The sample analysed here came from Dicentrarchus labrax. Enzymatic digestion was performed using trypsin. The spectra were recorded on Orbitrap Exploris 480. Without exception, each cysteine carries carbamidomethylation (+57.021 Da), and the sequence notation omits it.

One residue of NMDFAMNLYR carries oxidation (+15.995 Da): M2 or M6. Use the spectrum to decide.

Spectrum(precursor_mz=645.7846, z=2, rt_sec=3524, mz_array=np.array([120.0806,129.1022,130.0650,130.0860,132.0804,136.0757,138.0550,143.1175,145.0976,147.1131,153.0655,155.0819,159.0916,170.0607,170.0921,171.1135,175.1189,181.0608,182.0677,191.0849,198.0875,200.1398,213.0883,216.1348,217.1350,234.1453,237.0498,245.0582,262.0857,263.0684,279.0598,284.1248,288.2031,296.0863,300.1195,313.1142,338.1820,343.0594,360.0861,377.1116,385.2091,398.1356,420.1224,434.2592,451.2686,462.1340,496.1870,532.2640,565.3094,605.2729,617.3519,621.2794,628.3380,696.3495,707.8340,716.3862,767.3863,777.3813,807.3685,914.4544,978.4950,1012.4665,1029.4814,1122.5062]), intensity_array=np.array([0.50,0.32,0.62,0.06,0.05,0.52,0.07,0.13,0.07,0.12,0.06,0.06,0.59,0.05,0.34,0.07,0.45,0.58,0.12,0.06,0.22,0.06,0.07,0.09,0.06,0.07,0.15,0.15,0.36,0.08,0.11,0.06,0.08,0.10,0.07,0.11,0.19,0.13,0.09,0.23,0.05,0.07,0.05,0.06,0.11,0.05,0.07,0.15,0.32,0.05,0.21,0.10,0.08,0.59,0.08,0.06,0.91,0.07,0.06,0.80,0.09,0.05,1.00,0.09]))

ion(s): y6 at 767.3863, y7 at 914.4544 and y8 at 1029.4814 | fits: M2 | does not fit: M6. The modified site is M2, giving NM(ox)DFAMNLYR.

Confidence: near certain
Fragment ions:
m/z 175.1189: y1
m/z 338.1820: y2
m/z 451.2686: y3
m/z 565.3094: y4
m/z 696.3495: y5
m/z 767.3863: y6
m/z 914.4544: y7
m/z 1029.4814: y8
m/z 262.0857: b2
m/z 377.1116: b3
m/z 198.0875: b2-64
m/z 245.0582: b2-17
m/z 313.1142: b3-64
m/z 360.0861: b3-17
m/z 263.0684: M(ox)D internal
m/z 120.0806: Imm-F
m/z 136.0757: Imm-Y